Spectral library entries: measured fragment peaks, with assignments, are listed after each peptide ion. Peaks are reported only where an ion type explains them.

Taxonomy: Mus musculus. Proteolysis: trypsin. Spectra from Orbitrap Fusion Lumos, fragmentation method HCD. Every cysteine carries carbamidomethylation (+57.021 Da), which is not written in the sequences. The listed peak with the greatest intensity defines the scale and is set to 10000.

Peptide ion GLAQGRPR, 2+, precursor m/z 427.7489
<pre>
143.117, 10000 a(2)+
171.112, 5221 b(2)+
175.118, 2731 y(1)+
242.148, 1740 b(3)+
255.143, 1477 y(2)-NH3+
272.170, 3136 y(2)+
307.178, 1927 y(5)++
334.183, 1714 y(6)-NH3++
342.697, 4409 y(6)++
399.239, 1406 y(7)++
418.744, 1435 parent-H2O++
468.265, 5640 y(4)-NH3+
485.289, 2597 y(4)+
583.330, 1392 b(6)+
596.324, 4954 y(5)-NH3+
613.353, 1428 y(5)+
667.359, 5849 y(6)-NH3+
684.386, 3851 y(6)+
</pre>
Estimated confidence: almost certain, 99%

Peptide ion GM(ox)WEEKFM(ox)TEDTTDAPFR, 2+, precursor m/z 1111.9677
<pre>
159.090, 1425 imm(W)
175.118, 624 y(1)+
205.063, 1047 b(2)+
240.133, 1077 int(EK-H2O)
258.143, 311 int(EK)
288.133, 260 int(WE-CO)
316.127, 1318 int(WE)
327.143, 737 b(3)-CH4SO+
369.175, 249 int(EEK-H2O)
387.185, 232 int(EEK)
391.141, 1255 b(3)+
402.211, 941 y(3)-NH3+
419.238, 2385 y(3)+
445.169, 1245 int(WEE)
456.185, 978 b(4)-CH4SO+
473.248, 273 y(4)-NH3+
490.274, 10000 y(4)+
492.188, 275 a(4)+
502.172, 201 b(4)-H2O+
520.183, 1017 b(4)+
573.264, 359 int(WEEK)
585.227, 1204 b(5)-CH4SO+
605.300, 671 y(5)+
621.231, 285 a(5)+
649.225, 730 b(5)+
706.348, 944 y(6)+
713.323, 388 b(6)-CH4SO+
755.858, 536 y(13)-CH4SO++
787.856, 1027 y(13)++
807.394, 3928 y(7)+
820.378, 380 y(14)-CH4SO++
852.377, 644 y(14)++
852.879, 807 y(14)++ isotope
860.388, 1736 b(7)-CH4SO+
884.900, 249 y(15)-CH4SO++
896.391, 798 a(7)+
906.377, 453 b(7)-H2O+
908.392, 265 y(15)-NH3++
916.901, 298 y(15)++
917.398, 395 y(15)++ isotope
922.420, 1902 y(8)+
924.388, 1295 b(7)+
977.937, 562 y(16)-CH4SO++
1007.426, 641 b(8)-CH4SO+
1009.937, 891 y(16)++
1051.462, 2062 y(9)+
1079.966, 7314 parent-CH4SO++
1102.958, 362 parent-H2O++
1103.461, 621 parent-NH3++
1108.473, 244 b(9)-CH4SO+
1134.501, 428 y(10)-H2O+
1152.509, 3940 y(10)+
1235.546, 5034 y(11)-CH4SO+
1281.534, 375 y(11)-H2O+
1299.544, 2197 y(11)+
1352.538, 457 b(11)-CH4SO+
1382.614, 6709 y(12)-CH4SO+
1428.604, 377 y(12)-H2O+
1446.612, 3298 y(12)+
1510.709, 1948 y(13)-CH4SO+
1574.706, 1068 y(13)+
1639.750, 1263 y(14)-CH4SO+
1669.658, 887 b(14)-CH4SO+
1703.748, 872 y(14)+
1733.658, 386 b(14)+
1740.702, 223 b(15)-CH4SO+
1741.706, 265 b(15)-CH4SO+ isotope
1768.790, 567 y(15)-CH4SO+
1832.791, 357 y(15)+
1954.863, 222 y(16)-CH4SO+
</pre>
Estimated confidence: almost certain, 99%

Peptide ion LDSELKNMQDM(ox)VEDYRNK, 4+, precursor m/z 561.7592
<pre>
175.070, 715 int(DS-CO)
189.086, 1752 int(SE-CO)
199.070, 649 int(SE-H2O)
201.122, 4170 a(2)+
203.065, 708 int(DS)
217.081, 2817 int(SE)
229.117, 4028 b(2)+
242.185, 1241 int(LK)
244.092, 627 int(QD)
263.069, 1049 int(DM(ox))
290.662, 2925 y(4)++
314.097, 2747 int(DSE-H2O)
316.148, 548 b(3)+
332.107, 2000 int(DSE)
403.691, 857 y(6)-H2O++
412.696, 966 y(6)++
417.255, 972 y(3)+
427.181, 850 b(4)-H2O+
445.191, 1027 b(4)+
462.231, 1130 y(7)++
503.749, 855 y(8)-CH4SO++
535.748, 1326 y(8)++
580.318, 6880 y(4)+
593.261, 925 y(9)++
600.616, 1175 y(14)+++
648.285, 607 y(10)-H2O++
648.779, 814 y(10)-NH3++
672.641, 1840 y(16)+++
677.332, 512 y(5)-H2O+
690.810, 566 y(11)-CH4SO++
695.343, 5923 y(5)+
710.983, 1925 y(17)+++
722.810, 1098 y(11)++
747.832, 2299 y(12)-CH4SO++
771.321, 1024 y(12)-NH3++
779.831, 3774 y(12)++
806.375, 1534 y(6)-H2O+
807.366, 1283 y(6)-NH3+
811.879, 1910 y(13)-CH4SO++
824.385, 10000 y(6)+
835.372, 1385 y(13)-NH3++
843.877, 2664 y(13)++
868.421, 710 y(14)-CH4SO++
868.920, 843 y(14)-CH4SO++ isotope
900.419, 1915 y(14)++
906.430, 645 y(7)-NH3+
923.453, 5312 y(7)+
1006.489, 882 y(8)-CH4SO+
1070.488, 931 y(8)+
1121.515, 1420 y(9)-CH4SO+
1185.509, 1499 y(9)+
</pre>
Estimated confidence: almost certain, 99%

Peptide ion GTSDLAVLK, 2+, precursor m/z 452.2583
<pre>
129.101, 3277 y(1)-H2O+
130.085, 2589 y(1)-NH3+
131.081, 6879 a(2)+
141.065, 2029 b(2)-H2O+
147.112, 5726 y(1)+
159.075, 3946 b(2)+
228.097, 1390 b(3)-H2O+
242.185, 1450 y(2)-H2O+
260.195, 9103 y(2)+
284.195, 2260 int(LAV)
298.138, 1075 int(SDL-H2O)
300.154, 3415 int(DLA)
316.149, 5921 int(SDL)
343.123, 626 b(4)-H2O+
359.263, 4199 y(3)+
387.185, 10000 int(SDLA)
399.222, 1418 int(DLAV)
430.300, 6533 y(4)+
443.253, 646 parent-H2O++
527.243, 1569 b(6)-H2O+
543.383, 5941 y(5)+
626.310, 829 b(7)-H2O+
658.409, 4179 y(6)+
745.440, 9829 y(7)+
</pre>
Estimated confidence: almost certain, 99%